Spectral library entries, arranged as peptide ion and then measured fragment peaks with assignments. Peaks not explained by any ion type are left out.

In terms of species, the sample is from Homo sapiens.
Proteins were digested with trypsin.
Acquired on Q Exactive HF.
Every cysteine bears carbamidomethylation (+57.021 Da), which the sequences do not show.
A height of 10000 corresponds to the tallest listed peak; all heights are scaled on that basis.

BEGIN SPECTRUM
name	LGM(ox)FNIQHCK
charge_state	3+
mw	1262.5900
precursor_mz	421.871
MZ	Rel. Int.	Ion
101.071	1529	immonium Q
110.071	2989	immonium H
120.081	9197	immonium F
129.102	3136	y1-H2O
130.086	1639	y1-NH3
143.118	4386	a2
147.112	3481	y1
171.113	5923	b2
205.064	6766	GM(ox) internal
254.151	1252	b3-CH4SO
262.118	2592	FN internal
266.124	647	QH internal
267.116	1653	M(ox)F-CO internal
278.121	613	y4-NH3²⁺
289.134	1637	y2-H2O
290.117	759	y2-NH3
295.112	1702	M(ox)F internal
298.097	2712	HC internal
307.143	10000	y2
318.148	1747	b3
352.132	1314	GM(ox)F internal
379.207	770	IQH internal
444.202	9047	y3
466.175	903	GM(ox)FN internal
473.732	1811	y7²⁺
543.757	3211	y9-CH4SO²⁺
547.247	593	y8²⁺
554.249	3001	y4-H2O
555.235	5095	y4-NH3
562.233	1026	b5-NH3
572.258	3550	y4
575.757	1413	y9²⁺
579.259	2295	b5
685.347	3965	y5
782.364	2139	y6-NH3
799.386	6223	y6
929.431	1329	y7-NH3
946.452	7395	y7
END SPECTRUM
Match confidence: 0.99